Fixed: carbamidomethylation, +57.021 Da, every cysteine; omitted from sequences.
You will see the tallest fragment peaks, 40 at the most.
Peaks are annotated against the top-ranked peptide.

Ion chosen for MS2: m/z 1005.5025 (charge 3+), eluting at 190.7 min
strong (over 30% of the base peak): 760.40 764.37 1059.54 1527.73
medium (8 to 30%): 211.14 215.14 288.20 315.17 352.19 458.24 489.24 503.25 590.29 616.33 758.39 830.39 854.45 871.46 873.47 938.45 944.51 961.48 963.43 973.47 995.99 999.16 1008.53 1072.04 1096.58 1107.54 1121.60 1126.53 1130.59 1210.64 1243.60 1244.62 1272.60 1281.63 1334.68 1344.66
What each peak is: 211.14: internal IP; 215.14: internal LT; 315.17: b3; 352.19: y6^2; 489.24: y4; 503.25: internal PLEY; 590.29: y5; 616.33: internal PLEYL; 758.39: b8; 760.40: y7; 764.37: y15^2; 854.45: b9-17; 871.46: b9; 873.47: y8; 944.51: y9; 999.16: precursor-18^3; 1059.54: y10; 1072.04: y20^2; 1130.59: y11; 1210.64: b12; 1244.62: y12; 1527.73: y15
Best candidate: SNLVGMGVIPLEYLPGENADALGLTGQER picked at isotope +1
Chance of being right: 90%
Monoisotopic mass: 3012.5226 Da
Share of listed intensity explained: 70%
Source protein: Cytoplasmic aconitate hydratase (ACO1, P21399)
Location: 806-834
Order not shown by the fragments: S1-L3, V4-V8, P10-E12, Y13-L14, P15-E17, G26-R29

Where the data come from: The sample originates from Homo sapiens. Experimental condition: material: colon mucosal biopsy (sigmoid colon); clinical group: healthy; treatment: formalin-fixed paraffin-embedded; time: 30 min at room temperature before stabilization; method: label-free nanoLC-MS/MS, Q Exactive Plus, positive HCD. Proteins were digested with trypsin. Fragmentation method: HCD.